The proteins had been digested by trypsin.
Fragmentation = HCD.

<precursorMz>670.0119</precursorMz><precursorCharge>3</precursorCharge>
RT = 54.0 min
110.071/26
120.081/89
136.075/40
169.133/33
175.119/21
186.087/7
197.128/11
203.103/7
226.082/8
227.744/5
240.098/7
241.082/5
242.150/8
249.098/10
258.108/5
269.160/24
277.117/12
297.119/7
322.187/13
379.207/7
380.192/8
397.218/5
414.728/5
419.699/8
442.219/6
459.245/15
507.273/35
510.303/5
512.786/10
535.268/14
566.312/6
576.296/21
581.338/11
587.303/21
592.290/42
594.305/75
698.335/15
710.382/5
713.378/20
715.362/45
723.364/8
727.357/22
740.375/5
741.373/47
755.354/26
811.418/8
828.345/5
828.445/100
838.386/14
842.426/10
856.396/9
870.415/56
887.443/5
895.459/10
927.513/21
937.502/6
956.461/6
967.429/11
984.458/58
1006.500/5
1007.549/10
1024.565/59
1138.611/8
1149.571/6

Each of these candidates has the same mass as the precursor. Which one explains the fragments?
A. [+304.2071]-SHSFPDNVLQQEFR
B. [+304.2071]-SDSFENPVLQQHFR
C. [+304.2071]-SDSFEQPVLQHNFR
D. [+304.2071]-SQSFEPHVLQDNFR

Final answer: B, [+304.2071]-SDSFENPVLQQHFR. The b and y ions that match come to 4 for A, 16 for B, 7 for C and 2 for D.

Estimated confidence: firm, 99%
Matched peaks:
| m/z | ion |
|---|---|
| 828.445 | y6 |
| 120.081 | imm F |
| 594.305 | b3 |
| 1024.565 | y8 |
| 984.458 | b6 |
| 870.415 | b5 |
| 741.373 | b4 |
| 715.362 | y5 |
| 507.273 | b2 |
| 169.133 | int PV-CO |
| 110.071 | imm H |
| 587.303 | y4 |
| 927.513 | y7 |
| 175.119 | y1 |
| 576.296 | b3-H2O |
| 713.378 | a4 |
| 459.245 | y3 |
| 698.335 | y5-NH3 |
| 322.187 | y2 |
| 277.117 | int FE |
| 197.128 | int PV |
| 967.429 | b6-NH3 |
| 1007.549 | y8-NH3 |
| 512.786 | y8 2+ |
| 723.364 | b4-H2O |
| 242.150 | int LQ |
| 1138.611 | y9 |
| 811.418 | y6-NH3 |
| 956.461 | a6 |
| 442.219 | y3-NH3 |
| 566.312 | a3 |
| 414.728 | y6 2+ |